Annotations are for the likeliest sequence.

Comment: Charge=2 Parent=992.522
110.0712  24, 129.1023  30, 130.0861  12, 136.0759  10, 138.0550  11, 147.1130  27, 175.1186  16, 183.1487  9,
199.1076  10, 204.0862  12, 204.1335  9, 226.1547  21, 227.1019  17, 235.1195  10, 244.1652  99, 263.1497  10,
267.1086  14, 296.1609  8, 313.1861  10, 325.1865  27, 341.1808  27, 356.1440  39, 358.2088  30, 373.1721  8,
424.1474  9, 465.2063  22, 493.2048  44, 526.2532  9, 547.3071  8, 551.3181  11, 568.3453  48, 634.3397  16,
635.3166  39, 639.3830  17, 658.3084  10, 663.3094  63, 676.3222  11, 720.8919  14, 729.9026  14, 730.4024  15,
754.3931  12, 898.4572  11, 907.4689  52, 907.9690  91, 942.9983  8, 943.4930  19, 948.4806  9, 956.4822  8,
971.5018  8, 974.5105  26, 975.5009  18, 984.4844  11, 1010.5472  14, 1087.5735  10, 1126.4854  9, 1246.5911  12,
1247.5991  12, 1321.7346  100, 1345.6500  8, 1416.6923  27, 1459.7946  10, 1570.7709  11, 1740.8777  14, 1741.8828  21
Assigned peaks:
110.07	imm. H
129.10	y(1)-H2O+
130.09	y(1)-NH3+
147.11	y(1)+
199.11	internal-PT
226.15	y(2)-H2O+
227.10	internal-PE
235.12	internal-HP
244.17	y(2)+
267.11	internal-EH
325.19	internal-PLN
341.18	y(3)-NH3+
356.14	internal-PEE
358.21	y(3)+
465.21	internal-EHPT
493.20	internal-PEEH
526.25	b(5)+
551.32	y(5)-NH3+
568.35	y(5)+
635.32	a(6)+
639.38	y(6)+
663.31	b(6)+
720.89	y(13)-H2O++
729.90	y(13)++
730.40	y(13)++ 13C
898.46	y(16)-H2O++
907.47	y(16)++
907.97	y(16)++ 13C
943.00	y(17)++
956.48	b(9)-H2O+
1010.55	y(9)+
1087.57	b(10)+
1321.73	y(12)+
1345.65	b(12)+
1416.69	b(13)+
1740.88	b(16)+
1741.88	b(16)+ 13C
Proposed peptide: VAPEEHPTLLT(+27.99)EAPLNPK (high, 85%)
Calculated mass: 1983.0313 Da | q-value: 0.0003 | Neutral mass: 1983.029 Da

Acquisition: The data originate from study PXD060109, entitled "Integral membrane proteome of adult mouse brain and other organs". Sample: Mus musculus. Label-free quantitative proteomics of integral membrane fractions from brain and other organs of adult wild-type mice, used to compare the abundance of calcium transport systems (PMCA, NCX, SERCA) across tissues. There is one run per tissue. Recorded for this sample: genotype: wild type; material: skeletal muscle; extract: integral membrane fraction (carbonate-extracted); time: adult. Digested with trypsin.